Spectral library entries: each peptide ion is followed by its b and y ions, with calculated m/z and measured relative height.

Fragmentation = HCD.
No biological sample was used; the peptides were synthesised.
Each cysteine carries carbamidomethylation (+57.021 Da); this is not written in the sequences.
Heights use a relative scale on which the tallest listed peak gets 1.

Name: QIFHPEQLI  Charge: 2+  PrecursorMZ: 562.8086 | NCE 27
<peaks>
132.102	0.667 [y1]
242.150	0.158 [b2]
245.186	0.509 [y2]
373.245	0.053 [y3]
376.690	0.070 [b6²⁺]
440.719	0.456 [b7²⁺]
497.261	0.123 [b8²⁺]
526.277	0.175 [b4]
599.340	0.333 [y5]
752.373	0.386 [b6]
880.431	1.000 [b7]
883.467	0.246 [y7]
993.515	0.526 [b8]
996.551	0.035 [y8]
</peaks>

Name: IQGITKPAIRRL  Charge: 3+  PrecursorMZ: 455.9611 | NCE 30
<peaks>
242.150	0.070 [b2]
299.171	0.020 [b3]
363.243	0.010 [y6²⁺]
412.255	0.090 [b4]
427.290	0.010 [y7²⁺]
477.814	0.060 [y8²⁺]
534.356	0.040 [y9²⁺]
562.867	1.000 [y10²⁺]
617.891	0.020 [b11²⁺]
626.896	0.460 [y11²⁺]
</peaks>

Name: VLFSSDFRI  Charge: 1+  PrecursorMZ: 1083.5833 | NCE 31
<peaks>
213.160	0.080 [b2]
288.203	0.060 [y2]
360.228	0.040 [b3]
435.271	1.000 [y3]
447.260	0.030 [b4]
550.298	0.030 [y4]
637.330	0.030 [y5]
649.319	0.040 [b6]
871.431	0.040 [y7]
952.489	0.190 [b8]
</peaks>

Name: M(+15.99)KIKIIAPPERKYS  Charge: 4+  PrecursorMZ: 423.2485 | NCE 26
<peaks>
106.050	0.070 [y1]
276.138	0.070 [b2]
277.158	0.047 [y4²⁺]
315.704	0.140 [b5²⁺]
354.198	0.047 [y9³⁺]
372.246	0.070 [b6²⁺]
389.222	0.140 [b3]
390.206	0.047 [y6²⁺]
391.892	0.047 [y10³⁺]
434.591	0.023 [y11³⁺]
438.732	1.000 [y7²⁺]
472.285	0.070 [y12³⁺]
474.251	0.558 [y8²⁺]
514.984	0.047 [y13³⁺]
517.317	0.093 [b4]
530.793	0.256 [y9²⁺]
587.335	0.070 [y10²⁺]
630.401	0.047 [b5]
779.405	0.093 [y6]
876.457	0.047 [y7]
</peaks>

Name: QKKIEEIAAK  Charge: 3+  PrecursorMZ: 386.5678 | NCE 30
<peaks>
147.113	0.810 [y1]
201.639	0.060 [y4²⁺]
218.150	0.560 [y2]
257.161	0.030 [b2]
289.187	1.000 [y3]
402.271	0.450 [y4]
435.258	0.020 [b7²⁺]
451.271	0.090 [y8²⁺]
506.295	0.060 [b9²⁺]
515.319	0.070 [y9²⁺]
531.314	0.330 [y5]
660.356	0.180 [y6]
756.425	0.080 [b6]
773.440	0.080 [y7]
901.535	0.030 [y8]
</peaks>

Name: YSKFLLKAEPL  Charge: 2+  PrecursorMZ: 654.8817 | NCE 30
<peaks>
132.102	0.030 [y1]
229.155	1.000 [y2]
251.103	0.060 [b2]
358.197	0.020 [y3]
379.198	0.060 [b3]
476.287	0.010 [b8²⁺]
526.266	0.110 [b4]
529.834	0.180 [y9²⁺]
540.808	0.040 [b9²⁺]
557.329	0.110 [y5]
573.350	0.100 [y10²⁺]
589.334	0.060 [b10²⁺]
639.350	0.080 [b5]
670.413	0.120 [y6]
752.434	0.080 [b6]
783.497	0.100 [y7]
880.529	0.030 [b7]
930.566	0.140 [y8]
951.566	0.050 [b8]
1058.661	0.030 [y9]
1080.609	0.240 [b9]
</peaks>

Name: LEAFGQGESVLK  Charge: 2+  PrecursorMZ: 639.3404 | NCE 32
<peaks>
147.113	0.080 [y1]
243.134	1.000 [b2]
260.197	0.100 [y2]
314.171	0.400 [b3]
359.265	0.040 [y3]
446.297	0.150 [y4]
461.239	0.010 [b4]
482.759	0.050 [y9²⁺]
518.277	0.010 [y10²⁺]
575.340	0.030 [y5]
632.361	0.290 [y6]
760.420	0.070 [y7]
817.441	0.650 [y8]
964.510	0.310 [y9]
1035.547	0.470 [y10]
1164.589	0.070 [y11]
</peaks>

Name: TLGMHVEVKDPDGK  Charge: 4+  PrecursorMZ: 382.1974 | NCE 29
<peaks>
147.113	0.140 [y1]
204.134	0.830 [y2]
208.611	0.130 [y4²⁺]
215.139	0.120 [b2]
272.160	0.010 [b3]
319.161	0.170 [y3]
320.168	0.040 [b6²⁺]
330.172	0.040 [y6²⁺]
375.196	0.090 [y10³⁺]
379.706	0.070 [y7²⁺]
416.214	1.000 [y4]
418.876	0.010 [y11³⁺]
437.884	0.100 [y12³⁺]
475.578	0.030 [y13³⁺]
493.761	0.040 [y9²⁺]
531.241	0.290 [y5]
562.291	0.220 [y10²⁺]
627.811	0.010 [y11²⁺]
656.322	0.080 [y12²⁺]
659.336	0.140 [y6]
758.404	0.060 [y7]
887.447	0.110 [y8]
986.515	0.060 [y9]
</peaks>

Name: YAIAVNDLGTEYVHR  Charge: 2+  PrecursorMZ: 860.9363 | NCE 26
<peaks>
175.119	0.060 [y1]
235.108	0.100 [b2]
312.178	0.070 [y2]
348.192	0.110 [b3]
411.246	0.030 [y3]
419.229	0.100 [b4]
518.297	0.040 [b5]
574.310	0.030 [y4]
602.291	0.030 [y10²⁺]
651.826	0.020 [y11²⁺]
687.344	0.090 [y12²⁺]
703.352	0.030 [y5]
743.886	0.100 [y13²⁺]
747.367	0.050 [b7]
779.405	0.020 [y14²⁺]
804.400	0.030 [y6]
860.451	0.910 [b8]
861.421	1.000 [y7]
974.505	0.090 [y8]
1089.532	0.100 [y9]
1203.575	0.330 [y10]
1302.644	0.110 [y11]
1373.681	0.110 [y12]
1486.765	0.020 [y13]
1546.754	0.020 [b14]
</peaks>

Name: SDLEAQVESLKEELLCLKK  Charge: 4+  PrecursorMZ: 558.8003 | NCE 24
<peaks>
147.113	0.030 [y1]
203.066	0.430 [b2]
316.150	0.170 [b3]
387.749	0.020 [y6²⁺]
445.193	0.090 [b4]
454.267	0.030 [y11³⁺]
497.281	0.020 [y12³⁺]
516.230	0.040 [b5]
530.304	0.080 [y13³⁺]
548.323	0.050 [y4]
572.990	0.080 [y14³⁺]
580.839	0.030 [y9²⁺]
596.669	0.700 [y15³⁺]
637.381	0.020 [y10²⁺]
639.684	0.410 [y16³⁺]
644.289	0.040 [b6]
661.407	0.040 [y5]
677.378	1.000 [y17³⁺]
680.897	0.150 [y11²⁺]
715.721	0.090 [y18³⁺]
743.357	0.010 [b7]
745.418	0.310 [y12²⁺]
774.491	0.020 [y6]
794.953	0.390 [y13²⁺]
858.982	0.100 [y14²⁺]
894.500	0.330 [y15²⁺]
903.533	0.010 [y7]
959.022	0.120 [y16²⁺]
</peaks>

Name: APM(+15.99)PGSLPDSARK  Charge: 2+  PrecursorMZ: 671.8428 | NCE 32
<peaks>
147.113	0.020 [y1]
169.097	0.090 [b2]
316.133	0.110 [b3]
337.185	0.020 [y6²⁺]
461.283	0.160 [y4]
470.207	0.020 [b5]
514.280	0.210 [y10²⁺]
576.310	0.040 [y5]
587.798	0.110 [y11²⁺]
636.324	0.160 [y12²⁺]
670.323	0.030 [b7]
673.363	0.280 [y6]
786.447	0.070 [y7]
873.479	0.060 [y8]
930.500	0.090 [y9]
1027.553	1.000 [y10]
1174.589	0.080 [y11]
</peaks>

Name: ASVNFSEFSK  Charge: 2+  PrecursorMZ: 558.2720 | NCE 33
<peaks>
147.113	0.070 [y1]
159.076	0.220 [b2]
234.145	0.160 [y2]
258.145	0.020 [b3]
372.188	0.030 [b4]
381.213	0.270 [y3]
510.256	0.130 [y4]
519.256	0.030 [b5]
597.288	0.500 [y5]
744.356	0.510 [y6]
858.399	1.000 [y7]
957.468	0.250 [y8]
1044.500	0.070 [y9]
</peaks>

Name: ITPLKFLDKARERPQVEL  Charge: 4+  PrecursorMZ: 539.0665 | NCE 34
<peaks>
132.102	0.220 [y1]
215.139	0.380 [b2]
312.192	0.020 [b3]
534.298	0.030 [y13³⁺]
549.307	0.020 [y9²⁺]
576.997	0.130 [y14³⁺]
585.324	0.040 [y5]
613.354	0.550 [y10²⁺]
614.691	0.100 [y15³⁺]
647.042	0.780 [y16³⁺]
670.868	0.120 [y11²⁺]
674.721	0.040 [b17³⁺]
680.725	0.190 [y17³⁺]
727.410	0.240 [y12²⁺]
741.425	0.040 [y6]
800.944	0.740 [y13²⁺]
864.991	1.000 [y14²⁺]
870.468	0.030 [y7]
921.533	0.410 [y15²⁺]
</peaks>

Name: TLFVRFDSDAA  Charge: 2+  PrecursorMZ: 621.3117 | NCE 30
<peaks>
161.092	0.220 [y2]
215.139	0.740 [b2]
362.207	0.130 [b3]
541.269	0.060 [b9²⁺]
617.377	0.080 [b5]
781.348	0.130 [y7]
879.472	0.080 [b7]
880.416	0.250 [y8]
966.504	0.060 [b8]
1027.484	1.000 [y9]
1081.531	0.580 [b9]
1152.568	0.110 [b10]
</peaks>